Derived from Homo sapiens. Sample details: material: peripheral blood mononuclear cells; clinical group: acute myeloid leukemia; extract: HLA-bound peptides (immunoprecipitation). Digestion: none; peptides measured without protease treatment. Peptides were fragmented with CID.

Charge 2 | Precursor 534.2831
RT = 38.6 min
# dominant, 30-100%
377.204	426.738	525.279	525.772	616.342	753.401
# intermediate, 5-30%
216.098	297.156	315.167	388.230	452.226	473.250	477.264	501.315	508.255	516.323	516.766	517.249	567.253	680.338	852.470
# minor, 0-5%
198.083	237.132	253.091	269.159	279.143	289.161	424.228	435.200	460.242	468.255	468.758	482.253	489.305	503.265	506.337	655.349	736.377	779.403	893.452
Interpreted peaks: y2 289.161; y3 388.230; y4 501.315; y5 616.342; y6 753.401; y6++ 377.204; y7 852.470; y7++ 426.738; y8++ 477.264; b2 216.098; b3 315.167; b4 452.226; b5 567.253; b6 680.338; b7 779.403; b8 893.452; y6-NH3 736.377; y8-H2O++ 468.255; b3-H2O 297.156; b4-NH3 435.200; a4 424.228; p-H2O++ 525.279; p-NH3++ 525.772; internal HD 253.091; y8-H2O++ M+1 468.758
Peptide: NTVHDIVNR
Match confidence: 99%
Competing matches: none
Chemical formula: C44H74N16O15 | Calculated mass: 1066.5520 Da | Share of listed intensity explained: 87% | Residues whose order the peaks leave open: none